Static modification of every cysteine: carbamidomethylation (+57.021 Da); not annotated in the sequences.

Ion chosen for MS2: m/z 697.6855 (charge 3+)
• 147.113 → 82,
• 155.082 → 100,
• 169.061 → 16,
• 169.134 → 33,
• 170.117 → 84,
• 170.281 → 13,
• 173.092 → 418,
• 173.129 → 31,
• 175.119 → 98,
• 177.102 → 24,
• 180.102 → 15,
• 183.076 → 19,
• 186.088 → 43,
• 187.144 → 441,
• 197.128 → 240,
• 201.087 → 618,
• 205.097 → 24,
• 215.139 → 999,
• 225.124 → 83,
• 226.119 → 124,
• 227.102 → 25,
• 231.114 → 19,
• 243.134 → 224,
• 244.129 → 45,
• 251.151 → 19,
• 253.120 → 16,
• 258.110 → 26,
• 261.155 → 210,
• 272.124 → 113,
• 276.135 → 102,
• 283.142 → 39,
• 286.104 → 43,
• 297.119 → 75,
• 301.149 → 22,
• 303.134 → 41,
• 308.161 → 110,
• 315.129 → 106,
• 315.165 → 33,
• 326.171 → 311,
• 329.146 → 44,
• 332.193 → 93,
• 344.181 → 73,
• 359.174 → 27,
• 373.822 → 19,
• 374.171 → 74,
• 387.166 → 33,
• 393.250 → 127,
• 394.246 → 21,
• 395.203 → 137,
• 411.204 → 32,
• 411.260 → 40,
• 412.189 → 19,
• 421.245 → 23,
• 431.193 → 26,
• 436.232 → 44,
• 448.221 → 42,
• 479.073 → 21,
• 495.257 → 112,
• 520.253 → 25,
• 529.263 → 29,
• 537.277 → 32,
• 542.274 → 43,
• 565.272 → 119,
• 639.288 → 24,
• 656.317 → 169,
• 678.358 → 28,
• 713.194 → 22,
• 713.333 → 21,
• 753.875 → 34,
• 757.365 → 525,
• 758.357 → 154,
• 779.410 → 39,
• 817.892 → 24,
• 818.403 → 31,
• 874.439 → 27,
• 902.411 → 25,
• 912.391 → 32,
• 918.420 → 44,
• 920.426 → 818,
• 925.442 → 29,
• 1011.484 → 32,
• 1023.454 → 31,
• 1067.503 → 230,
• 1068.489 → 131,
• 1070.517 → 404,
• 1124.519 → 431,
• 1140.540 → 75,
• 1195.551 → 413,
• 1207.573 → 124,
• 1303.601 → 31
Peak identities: 147.113 [y1 +K] | 261.155 [y2 +N] | 332.193 [y3 +A] | 495.257 [y4 +Y] | 1070.517 [y9] | 1207.573 [y10 +H] | 817.892 [y14++] | 874.439 [y15++ +I] | 243.134 [b2 +EI] | 344.181 [b3 +T] | 244.129 [y2-NH3] | 315.165 [y3-NH3] | 225.124 [b2-H2O] | 326.171 [b3-H2O] | 215.139 [a2] | 297.119 [internal EGQ-H2O] | 315.129 [internal EGQ] | 436.232 [internal GQIH] | 448.221 [internal VYAN]
Rank 1: EITIEGQIHPESYVYANK (prob. 0.99)
Mods: none
Share of listed intensity explained: 30%
Bond coverage: 9 of 17
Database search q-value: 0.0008
Order not fixed by the main ion series: E1-I2, E5-I8, P10-V14
Another precursor seems to contribute: AEAGFYTNFGYR, charge 2, m/z 698.32; its peaks: 175.119 [y1] | 201.087 [b2] | 272.124 [b3] | 329.146 [b4] | 395.203 [y3] | 542.274 [y4] | 656.317 [y5] | 757.365 [y6] | 920.426 [y7] | 1124.519 [y9] | 1195.551 [y10]

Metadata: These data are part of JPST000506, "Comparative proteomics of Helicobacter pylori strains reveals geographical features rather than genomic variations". Recorded for this sample: organism: Helicobacter pylori. The digestion used trypsin.